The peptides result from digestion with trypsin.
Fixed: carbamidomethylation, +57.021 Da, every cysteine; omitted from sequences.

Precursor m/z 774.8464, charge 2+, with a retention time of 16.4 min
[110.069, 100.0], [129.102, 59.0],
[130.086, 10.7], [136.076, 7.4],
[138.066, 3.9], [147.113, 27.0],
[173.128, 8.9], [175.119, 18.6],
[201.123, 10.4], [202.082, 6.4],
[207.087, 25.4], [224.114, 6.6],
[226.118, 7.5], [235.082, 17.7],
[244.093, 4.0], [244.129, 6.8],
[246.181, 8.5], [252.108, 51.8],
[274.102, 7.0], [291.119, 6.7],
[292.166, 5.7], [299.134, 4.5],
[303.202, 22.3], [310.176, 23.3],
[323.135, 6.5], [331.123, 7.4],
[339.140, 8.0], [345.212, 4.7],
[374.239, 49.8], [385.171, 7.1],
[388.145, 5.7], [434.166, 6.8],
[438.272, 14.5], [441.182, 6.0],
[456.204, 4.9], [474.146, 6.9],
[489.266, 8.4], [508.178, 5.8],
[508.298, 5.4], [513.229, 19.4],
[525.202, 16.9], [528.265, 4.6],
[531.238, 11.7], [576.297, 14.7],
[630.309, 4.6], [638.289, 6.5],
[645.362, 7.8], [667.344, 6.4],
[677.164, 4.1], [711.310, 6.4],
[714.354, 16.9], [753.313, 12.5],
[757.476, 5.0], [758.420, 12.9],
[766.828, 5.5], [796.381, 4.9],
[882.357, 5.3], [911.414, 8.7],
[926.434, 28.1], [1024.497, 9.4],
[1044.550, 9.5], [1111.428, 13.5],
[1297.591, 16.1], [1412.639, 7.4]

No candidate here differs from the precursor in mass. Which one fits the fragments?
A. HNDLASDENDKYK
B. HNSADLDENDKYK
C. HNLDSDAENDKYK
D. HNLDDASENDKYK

B

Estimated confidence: 0.99
Peak identities: imm H (110.069) | y1-H2O (129.102) | y1-NH3 (130.086) | imm Y (136.076) | y1 (147.113) | NS internal (202.082) | a2 (224.114) | b2-NH3 (235.082) | EN internal (244.093) | DK internal (244.129) | b2 (252.108) | SAD internal (274.102) | y2-H2O (292.166) | y2 (310.176) | b3 (339.140) | NSAD internal (388.145) | y3 (438.272) | y7(2+) (456.204) | DEND internal (474.146) | b5-NH3 (508.178) | b5 (525.202) | b6 (638.289) | y5 (667.344) | b7 (753.313) | y6 (796.381) | b8 (882.357) | y7 (911.414) | y8 (1024.497) | b10 (1111.428) | y11 (1297.591)